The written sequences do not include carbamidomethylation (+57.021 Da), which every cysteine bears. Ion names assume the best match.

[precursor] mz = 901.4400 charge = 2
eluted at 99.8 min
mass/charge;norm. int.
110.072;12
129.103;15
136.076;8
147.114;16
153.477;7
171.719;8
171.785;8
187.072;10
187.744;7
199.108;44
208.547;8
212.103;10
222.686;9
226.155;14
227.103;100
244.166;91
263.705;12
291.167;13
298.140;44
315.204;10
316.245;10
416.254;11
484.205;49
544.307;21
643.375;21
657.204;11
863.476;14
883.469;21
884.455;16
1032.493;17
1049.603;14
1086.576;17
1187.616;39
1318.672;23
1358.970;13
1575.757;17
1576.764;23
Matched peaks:
- y(1)-H2O, 129.103
- y(1), 147.114
- internal-GE, 187.072
- a(2), 199.108
- y(2)-H2O, 226.155
- b(2), 227.103
- y(2), 244.166
- b(3), 298.140
- y(3), 315.204
- y(4), 416.254
- b(5), 484.205
- y(5), 544.307
- y(6), 643.375
- y(10), 1086.576
- y(11), 1187.616
- y(12), 1318.672
- y(15), 1575.757
- y(15) isotope, 1576.764
Peptide: PEAGEMTSENLVQTAPK 0.99
Mods: none
Error: +5.0 ppm
Order not fixed by the main ion series: P1-E2, G4-E5, S8-L11

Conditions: Organism(s): Homo sapiens. The sample: strain: HEK293T; material: cells; method: Q Exactive, data-dependent MS/MS. The data were collected using HCD fragmentation.